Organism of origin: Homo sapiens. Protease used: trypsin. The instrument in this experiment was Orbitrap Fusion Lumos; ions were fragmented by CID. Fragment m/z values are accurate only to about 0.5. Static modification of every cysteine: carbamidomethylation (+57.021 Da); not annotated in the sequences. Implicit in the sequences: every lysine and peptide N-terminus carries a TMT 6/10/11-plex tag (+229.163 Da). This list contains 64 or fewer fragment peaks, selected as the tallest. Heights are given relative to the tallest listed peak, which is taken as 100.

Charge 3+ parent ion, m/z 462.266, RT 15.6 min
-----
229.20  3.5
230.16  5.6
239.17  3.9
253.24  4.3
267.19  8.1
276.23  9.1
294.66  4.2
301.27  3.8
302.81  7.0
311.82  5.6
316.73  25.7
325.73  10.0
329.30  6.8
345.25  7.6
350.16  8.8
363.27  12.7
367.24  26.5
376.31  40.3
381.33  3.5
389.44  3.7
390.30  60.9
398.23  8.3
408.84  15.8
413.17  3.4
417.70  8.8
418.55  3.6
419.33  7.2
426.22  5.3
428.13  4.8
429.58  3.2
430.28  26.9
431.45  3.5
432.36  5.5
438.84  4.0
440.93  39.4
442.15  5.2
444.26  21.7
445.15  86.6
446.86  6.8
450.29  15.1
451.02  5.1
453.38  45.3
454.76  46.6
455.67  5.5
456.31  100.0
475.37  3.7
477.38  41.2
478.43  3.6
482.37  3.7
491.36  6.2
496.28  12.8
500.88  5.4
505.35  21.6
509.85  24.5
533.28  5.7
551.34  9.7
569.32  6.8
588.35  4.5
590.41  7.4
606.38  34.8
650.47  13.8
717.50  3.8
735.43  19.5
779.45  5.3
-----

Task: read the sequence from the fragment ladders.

For the precursor at m/z 462.266 in charge state 3+, the neutral mass is 1383.776 Da.

In the y series, reading runs from the C-terminus and begins at water plus a proton (19.018):
y1 376.31: +357.29 = K(+229.16)
y2 477.38: +101.07 = T
y3 606.38: +129.00 = E
y4 735.43: +129.05 = E
Remainder from the last y ion to MH+: 649.35 = a gap, left open

b series, N-terminal residue first, counted from a proton (1.007):
b1 367.24: +366.23 = H with the terminal +229.16
b3 551.34: +184.10 = a mass that would fit A + L/I, or P + S
b4 650.47: +99.13 = V
b5 779.45: +128.98 = E
Beyond the last b ion, up to the whole peptide (MH+, less water): 587.32 = a gap, left open

Result: H[gap 184.10]VEETK, incomplete where a mass is shown.

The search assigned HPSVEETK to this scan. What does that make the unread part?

The gap of 184.10 is PS, calculated 184.085.
Calculated mass 1383.776 Da; observed 1383.776 Da.

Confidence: firm, 99%
Assignments:
456.31	parent-H2O+++
390.30	b5++
454.76	b6++
477.38	y2
376.31	y1
606.38	y3
367.24	b1
316.73	b4-H2O++
509.85	y7++
505.35	b7++
735.43	y4
408.84	y5-H2O++
650.47	b4
496.28	b7-H2O++
325.73	b4++
551.34	b3
276.23	b3++
417.70	y5++
533.28	b3-H2O
779.45	b5
588.35	y3-H2O
478.43	y2 13C